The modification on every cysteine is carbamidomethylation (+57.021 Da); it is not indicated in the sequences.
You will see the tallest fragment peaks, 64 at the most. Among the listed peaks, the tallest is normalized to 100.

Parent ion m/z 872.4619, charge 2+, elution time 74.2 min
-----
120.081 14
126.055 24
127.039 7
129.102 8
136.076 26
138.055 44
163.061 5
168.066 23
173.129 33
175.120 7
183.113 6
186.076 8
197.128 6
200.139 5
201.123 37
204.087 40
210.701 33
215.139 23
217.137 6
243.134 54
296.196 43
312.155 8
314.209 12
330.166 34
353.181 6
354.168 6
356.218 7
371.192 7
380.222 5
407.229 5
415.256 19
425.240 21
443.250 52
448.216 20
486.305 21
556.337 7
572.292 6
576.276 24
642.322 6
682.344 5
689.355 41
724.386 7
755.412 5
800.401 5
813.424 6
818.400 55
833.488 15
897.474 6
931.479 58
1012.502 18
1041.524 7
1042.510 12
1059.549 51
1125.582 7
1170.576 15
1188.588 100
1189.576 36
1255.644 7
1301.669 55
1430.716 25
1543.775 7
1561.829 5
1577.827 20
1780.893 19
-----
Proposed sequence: LSLEIEQLELQRDSA
Certainty: 0.99
Not ruled out: none
PTMs: none; Elemental formula: C74H126N20O28; Monoisotopic mass: 1742.9050 Da; Error: +2.4 ppm; Explained intensity: 66%; Backbone bonds with an ion: 10 of 14; Measured neutral mass: 1742.909 Da; Peptide ends: one end was not made by the enzyme; Stretches of unproven order: L1-S2, R12-A15
Explained peaks:
173.129	a2
183.113	b2-H2O
201.123	b2
215.139	int. LE-CO
243.134	int. LE
296.196	b3-H2O
312.155	int. SLE-H2O
314.209	b3
330.166	int. SLE
353.181	int. IEQ-H2O
356.218	int. LEI
371.192	int. IEQ
415.256	a4
425.240	b4-H2O
443.250	b4
448.216	y4
556.337	b5
576.276	y5
642.322	y11-H2O^2+
689.355	y6
800.401	y7-H2O
813.424	b7
818.400	y7
931.479	y8
1041.524	y9-H2O
1042.510	y9-NH3
1059.549	y9
1170.576	y10-H2O
1188.588	y10
1301.669	y11
1430.716	y12
1543.775	y13

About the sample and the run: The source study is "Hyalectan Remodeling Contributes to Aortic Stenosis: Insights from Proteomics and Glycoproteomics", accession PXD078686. The sample analysed here came from Homo sapiens. The digestion used trypsin. Instrument = Q Exactive HF; fragmentation = HCD.